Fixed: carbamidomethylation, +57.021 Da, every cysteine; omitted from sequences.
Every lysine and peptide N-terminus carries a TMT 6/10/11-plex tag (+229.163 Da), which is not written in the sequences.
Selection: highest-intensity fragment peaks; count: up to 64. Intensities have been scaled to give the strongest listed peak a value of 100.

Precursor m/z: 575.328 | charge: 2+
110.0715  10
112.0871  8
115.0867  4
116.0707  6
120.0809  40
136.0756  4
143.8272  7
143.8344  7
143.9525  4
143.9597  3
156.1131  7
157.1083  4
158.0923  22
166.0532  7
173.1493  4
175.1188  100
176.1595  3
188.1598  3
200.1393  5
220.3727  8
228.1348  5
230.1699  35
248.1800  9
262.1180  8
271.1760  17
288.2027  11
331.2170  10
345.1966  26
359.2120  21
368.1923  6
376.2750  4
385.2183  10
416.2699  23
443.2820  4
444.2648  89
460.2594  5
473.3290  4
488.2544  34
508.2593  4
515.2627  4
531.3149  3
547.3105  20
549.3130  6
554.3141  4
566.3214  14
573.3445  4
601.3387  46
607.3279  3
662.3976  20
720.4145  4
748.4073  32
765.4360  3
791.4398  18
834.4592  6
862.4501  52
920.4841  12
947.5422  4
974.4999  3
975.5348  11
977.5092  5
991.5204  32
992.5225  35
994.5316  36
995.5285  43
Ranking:
1. EELFNLR	firm
PTMs: only the fixed ones; Chemical formula: C49[13C]4H85N12[15N]O15; Matched intensity: 55%; Bond coverage: 6 of 6; Protein match: Large ribosomal subunit protein uL29 (rpmC, A0A6P1ZGC1); Protein's organism: Oceanidesulfovibrio marinus
Peaks accounted for: 112.0871 = imm R-NH3, 120.0809 = imm F, 157.1083 = y1-H2O, 158.0923 = y1-NH3, 175.1188 = y1, 200.1393 = int(NL-CO), 228.1348 = int(NL), 230.1699 = tag ion, 262.1180 = int(FN), 271.1760 = y2-NH3, 288.2027 = y2, 331.2170 = a1, 359.2120 = b1, 385.2183 = y3-NH3, 460.2594 = a2, 488.2544 = b2, 549.3130 = y4, 566.3214 = prec-H2O++, 573.3445 = a3, 601.3387 = b3, 662.3976 = y5, 720.4145 = a4, 748.4073 = b4, 791.4398 = y6, 834.4592 = a5, 862.4501 = b5, 947.5422 = a6, 975.5348 = b6

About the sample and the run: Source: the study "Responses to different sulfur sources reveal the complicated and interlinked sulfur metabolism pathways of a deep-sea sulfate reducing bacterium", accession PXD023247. The analysed material came from Oceanidesulfovibrio marinus. Sample details: run type: fraction series; strain: CS1; material: cells. Peptides were generated by digestion with trypsin. Fragmentation: HCD; instrument: Q Exactive Plus.